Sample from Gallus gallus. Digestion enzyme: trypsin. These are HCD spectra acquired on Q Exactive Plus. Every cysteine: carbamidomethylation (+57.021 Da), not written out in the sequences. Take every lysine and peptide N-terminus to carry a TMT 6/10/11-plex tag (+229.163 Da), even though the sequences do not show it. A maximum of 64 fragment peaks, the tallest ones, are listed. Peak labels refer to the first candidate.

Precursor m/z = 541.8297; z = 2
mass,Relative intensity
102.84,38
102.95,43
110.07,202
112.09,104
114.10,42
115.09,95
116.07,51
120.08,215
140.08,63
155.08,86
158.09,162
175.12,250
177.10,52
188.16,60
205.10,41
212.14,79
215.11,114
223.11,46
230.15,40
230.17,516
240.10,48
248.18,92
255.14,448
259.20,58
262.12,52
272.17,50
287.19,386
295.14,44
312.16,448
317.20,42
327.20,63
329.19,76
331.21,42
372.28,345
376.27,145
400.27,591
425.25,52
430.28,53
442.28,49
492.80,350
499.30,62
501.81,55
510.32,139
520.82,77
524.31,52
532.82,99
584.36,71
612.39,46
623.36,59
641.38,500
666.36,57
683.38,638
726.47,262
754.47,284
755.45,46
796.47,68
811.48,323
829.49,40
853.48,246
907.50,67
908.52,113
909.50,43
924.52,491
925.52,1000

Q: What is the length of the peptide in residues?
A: Residues: 9.

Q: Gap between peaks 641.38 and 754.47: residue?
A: Gap of 113.09 observed, consistent with residue mass 113.08 for leucine or isoleucine (L/I).

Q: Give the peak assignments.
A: Imm-R-NH3 = 112.09 | int GP = 155.08 | y1-NH3 = 158.09 | y1 = 175.12 | tag ion = 230.17 | y2-NH3 = 255.14 | a1 = 259.20 | y2 = 272.17 | b1 = 287.19 | y3-NH3 = 312.16 | y3 = 329.19 | a2 = 372.28 | b2 = 400.27 | y4-NH3 = 425.25 | y4 = 442.28 | y5 = 499.30 | parent-H2O++ = 532.82 | b4 = 584.36 | b5 = 641.38 | y7-NH3 = 666.36 | y7 = 683.38 | a6 = 726.47 | b6 = 754.47 | y8 = 796.47 | b7 = 811.48

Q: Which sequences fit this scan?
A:
- GLPSGLGPR (prob. 99%)

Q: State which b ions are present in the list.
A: b1, b2, b4, b5, b6 and b7.

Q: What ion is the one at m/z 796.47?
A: The identity of the m/z 796.47 peak is y8: the last 8 residues (LPSGLGPR), charge 1+.

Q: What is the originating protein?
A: Eukaryotic translation initiation factor 4 gamma 1 (EIF4G1, A0A8V0Z8Y0), residues 742 to 750.

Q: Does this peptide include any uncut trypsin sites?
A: It has none.